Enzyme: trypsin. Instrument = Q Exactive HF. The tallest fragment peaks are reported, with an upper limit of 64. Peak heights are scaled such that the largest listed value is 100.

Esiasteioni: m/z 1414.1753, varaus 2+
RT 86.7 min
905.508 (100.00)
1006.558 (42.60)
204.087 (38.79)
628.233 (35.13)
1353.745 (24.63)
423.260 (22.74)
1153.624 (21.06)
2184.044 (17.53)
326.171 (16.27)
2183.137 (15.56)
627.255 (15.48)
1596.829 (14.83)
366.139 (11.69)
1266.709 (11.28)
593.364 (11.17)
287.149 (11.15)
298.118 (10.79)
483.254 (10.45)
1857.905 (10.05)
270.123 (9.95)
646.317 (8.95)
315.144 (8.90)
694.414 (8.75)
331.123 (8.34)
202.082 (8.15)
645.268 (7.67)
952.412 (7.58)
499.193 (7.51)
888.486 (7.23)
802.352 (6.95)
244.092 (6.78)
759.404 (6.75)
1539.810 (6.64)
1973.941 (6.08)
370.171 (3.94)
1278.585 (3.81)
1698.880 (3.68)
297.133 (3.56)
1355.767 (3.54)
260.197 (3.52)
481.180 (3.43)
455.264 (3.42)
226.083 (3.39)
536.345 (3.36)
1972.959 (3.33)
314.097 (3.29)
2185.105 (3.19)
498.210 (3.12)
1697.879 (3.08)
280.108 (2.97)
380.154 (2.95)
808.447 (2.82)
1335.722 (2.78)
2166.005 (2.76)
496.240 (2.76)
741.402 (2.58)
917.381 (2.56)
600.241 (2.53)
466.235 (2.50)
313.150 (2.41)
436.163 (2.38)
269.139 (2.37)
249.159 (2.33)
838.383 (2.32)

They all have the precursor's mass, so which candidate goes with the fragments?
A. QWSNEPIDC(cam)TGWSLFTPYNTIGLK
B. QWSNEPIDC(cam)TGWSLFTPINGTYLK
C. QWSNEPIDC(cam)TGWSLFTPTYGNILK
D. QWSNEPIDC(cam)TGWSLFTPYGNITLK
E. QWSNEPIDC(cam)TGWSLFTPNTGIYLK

Answer: E, QWSNEPIDC(cam)TGWSLFTPNTGIYLK.

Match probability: 99%
Peak assignments:
202.082: SN internal
226.083: NE-H2O internal
244.092: NE internal
260.197: y2
287.149: a2
297.133: b2-H2O
298.118: b2-NH3
313.150: TPN internal
315.144: b2
326.171: PID internal
331.123: SNE internal
370.171: PNTG internal
423.260: y3
483.254: PNTGI internal
498.210: b4-H2O
499.193: b4-NH3
536.345: y4
593.364: y5
627.255: b5-H2O
628.233: b5-NH3
645.268: b5
646.317: PNTGIY internal
694.414: y6
808.447: y7
838.383: b7-NH3
888.486: y8-NH3
905.508: y8
952.412: b8-H2O
1006.558: y9
1153.624: y10
1266.709: y11
1335.722: y12-H2O
1353.745: y12
1539.810: y13
1596.829: y14
1697.879: y15
1698.880: y15 isotope
1857.905: y16
1972.959: y17